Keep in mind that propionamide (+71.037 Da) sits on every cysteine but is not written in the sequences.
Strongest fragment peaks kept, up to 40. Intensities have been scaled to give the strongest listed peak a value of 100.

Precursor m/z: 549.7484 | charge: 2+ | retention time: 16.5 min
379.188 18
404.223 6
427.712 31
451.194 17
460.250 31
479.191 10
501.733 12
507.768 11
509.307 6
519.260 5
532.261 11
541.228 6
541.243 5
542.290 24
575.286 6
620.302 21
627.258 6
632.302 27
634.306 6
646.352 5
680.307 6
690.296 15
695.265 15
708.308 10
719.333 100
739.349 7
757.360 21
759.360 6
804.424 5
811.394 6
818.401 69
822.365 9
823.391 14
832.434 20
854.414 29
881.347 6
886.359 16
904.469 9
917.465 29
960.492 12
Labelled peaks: y3 = 404.22, y4 = 519.26, y5 = 620.30, y6 = 757.36, y6^2+ = 379.19, y7 = 854.41, y7^2+ = 427.71, b4 = 479.19, b6 = 695.27, b7 = 881.35, y6-H2O = 739.35, a4 = 451.19, p-NH3^2+ = 541.23, internal-PHTDWA = 708.31
Peptide: DEPHTDWAK (confidence 0.99)
Modified residues: none; Theoretical neutral mass: 1097.4778 Da; Mass error: +4.1 ppm; Explained intensity: 30%; Protein: Synapsin-1 (SYN1, P17600); Neutral mass: 1097.482 Da

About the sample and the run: Sample origin: Homo sapiens. Experimental condition: material: cerebral cortex; clinical group: Alzheimer disease; extract: sarkosyl-insoluble fraction. Peptides were produced with trypsin as the protease. Measurements were performed with timsTOF Pro as the instrument.